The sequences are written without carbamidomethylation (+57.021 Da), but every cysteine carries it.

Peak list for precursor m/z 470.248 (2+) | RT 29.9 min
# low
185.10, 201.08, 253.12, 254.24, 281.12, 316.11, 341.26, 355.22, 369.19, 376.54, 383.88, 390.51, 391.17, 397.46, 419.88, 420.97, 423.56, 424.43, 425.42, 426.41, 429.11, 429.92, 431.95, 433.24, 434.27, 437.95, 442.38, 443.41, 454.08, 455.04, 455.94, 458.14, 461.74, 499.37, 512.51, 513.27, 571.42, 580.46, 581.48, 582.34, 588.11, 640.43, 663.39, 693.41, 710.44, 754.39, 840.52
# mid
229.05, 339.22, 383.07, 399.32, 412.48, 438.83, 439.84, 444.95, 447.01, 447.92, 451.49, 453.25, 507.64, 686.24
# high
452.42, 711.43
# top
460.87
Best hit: VEENVDVK(+8.01) - secure, 98%
Monoisotopic mass: 938.4800 Da
Cleavages seen: 5 of 7
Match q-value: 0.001
Source protein: Phosphoglucosamine mutase (glmM, A6QJ02)
Residues: 386-393
Organism: Staphylococcus aureus
Fragment ions: 201.08 = a2 | 229.05 = b2 | 254.24 = y2 | 369.19 = y3 | 451.49 = y4-NH3 | 460.87 = prec-H2O++ | 571.42 = b5 | 582.34 = y5 | 686.24 = b6 | 693.41 = y6-H2O | 711.43 = y6 | 840.52 = y7

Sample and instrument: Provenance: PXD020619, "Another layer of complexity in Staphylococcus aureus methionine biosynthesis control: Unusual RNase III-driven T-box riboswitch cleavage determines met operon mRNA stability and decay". Species: Staphylococcus aureus subsp. aureus str. Newman. Peptides were produced with trypsin as the protease. Fragmentation by CID. Fragments were measured at unit resolution, so match them within 0.5 m/z.